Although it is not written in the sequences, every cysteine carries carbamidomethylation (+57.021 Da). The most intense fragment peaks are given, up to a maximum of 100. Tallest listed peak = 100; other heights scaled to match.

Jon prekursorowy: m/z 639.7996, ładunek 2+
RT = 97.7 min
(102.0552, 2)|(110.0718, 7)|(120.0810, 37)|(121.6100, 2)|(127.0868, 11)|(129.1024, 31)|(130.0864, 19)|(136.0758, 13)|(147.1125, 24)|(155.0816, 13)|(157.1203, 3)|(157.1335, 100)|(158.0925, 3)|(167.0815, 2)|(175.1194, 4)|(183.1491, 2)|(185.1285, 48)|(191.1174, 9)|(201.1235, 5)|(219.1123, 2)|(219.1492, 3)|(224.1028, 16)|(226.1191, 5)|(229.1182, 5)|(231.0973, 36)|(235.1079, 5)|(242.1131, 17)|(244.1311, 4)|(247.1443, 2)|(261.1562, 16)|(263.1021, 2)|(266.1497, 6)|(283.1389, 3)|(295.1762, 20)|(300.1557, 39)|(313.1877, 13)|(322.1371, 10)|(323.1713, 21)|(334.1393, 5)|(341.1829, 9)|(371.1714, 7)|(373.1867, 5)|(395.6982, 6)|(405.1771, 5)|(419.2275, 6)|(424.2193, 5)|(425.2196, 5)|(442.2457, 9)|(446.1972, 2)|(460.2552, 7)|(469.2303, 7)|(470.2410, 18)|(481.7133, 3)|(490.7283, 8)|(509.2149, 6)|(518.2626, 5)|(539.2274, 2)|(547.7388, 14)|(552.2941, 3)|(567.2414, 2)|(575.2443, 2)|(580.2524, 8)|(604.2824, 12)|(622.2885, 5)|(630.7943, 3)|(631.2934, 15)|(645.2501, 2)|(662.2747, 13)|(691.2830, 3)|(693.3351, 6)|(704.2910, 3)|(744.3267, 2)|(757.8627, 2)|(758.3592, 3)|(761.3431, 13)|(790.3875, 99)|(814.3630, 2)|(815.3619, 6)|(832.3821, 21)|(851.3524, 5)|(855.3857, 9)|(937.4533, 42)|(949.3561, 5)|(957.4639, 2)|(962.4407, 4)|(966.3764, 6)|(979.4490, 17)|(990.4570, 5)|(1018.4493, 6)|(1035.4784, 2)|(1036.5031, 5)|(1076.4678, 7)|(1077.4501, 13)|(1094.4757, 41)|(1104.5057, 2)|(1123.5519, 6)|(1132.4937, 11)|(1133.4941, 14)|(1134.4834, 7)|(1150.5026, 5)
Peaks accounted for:
m/z 147.1125: y(1)
m/z 261.1562: y(2)
m/z 424.2193: y(3)
m/z 575.2443: y(4)
m/z 662.2747: y(5)
m/z 761.3431: y(6)
m/z 832.3821: y(7)
m/z 979.4490: y(8)
m/z 1094.4757: y(9)
m/z 547.7388: y(9)²⁺
m/z 604.2824: y(10)²⁺
m/z 185.1285: b(2)
m/z 300.1557: b(3)
m/z 518.2626: b(5)
m/z 855.3857: b(8)
m/z 1018.4493: b(9)
m/z 1132.4937: b(10)
m/z 129.1024: y(1)-H2O
m/z 130.0864: y(1)-NH3
m/z 244.1311: y(2)-NH3
m/z 645.2501: y(5)-NH3
m/z 814.3630: y(7)-H2O
m/z 815.3619: y(7)-NH3
m/z 481.7133: y(8)-NH3²⁺
m/z 1076.4678: y(9)-H2O
m/z 1077.4501: y(9)-NH3
m/z 539.2274: y(9)-NH3²⁺
m/z 157.1335: a(2)
m/z 990.4570: a(9)
m/z 630.7943: parent-H2O²⁺
m/z 631.2934: parent-NH3²⁺
m/z 191.1174: internal-FA-CO
m/z 201.1235: internal-LD-CO
m/z 219.1123: internal-FA
m/z 229.1182: internal-LD
m/z 235.1079: internal-DF-CO
m/z 263.1021: internal-DF
m/z 334.1393: internal-DFA
m/z 120.0810: immonium F
m/z 136.0758: immonium Y
m/z 1133.4941: b(10)+i
Sequence: ALDFAVSEYNK, carrying a sodium ion in place of a proton (+21.982 Da) at an undetermined site
Reliability: 90%
Source protein: Cystatin-C (CST3, O19092)
Protein's organism: Macaca mulatta

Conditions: This one is from Macaca mulatta. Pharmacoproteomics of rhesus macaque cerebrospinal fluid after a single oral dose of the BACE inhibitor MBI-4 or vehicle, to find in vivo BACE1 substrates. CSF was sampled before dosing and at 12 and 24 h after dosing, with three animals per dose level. Conditions of this sample: material: cerebrospinal fluid. Peptides were produced with trypsin as the protease. MS2 spectra: HCD, acquired on Q Exactive.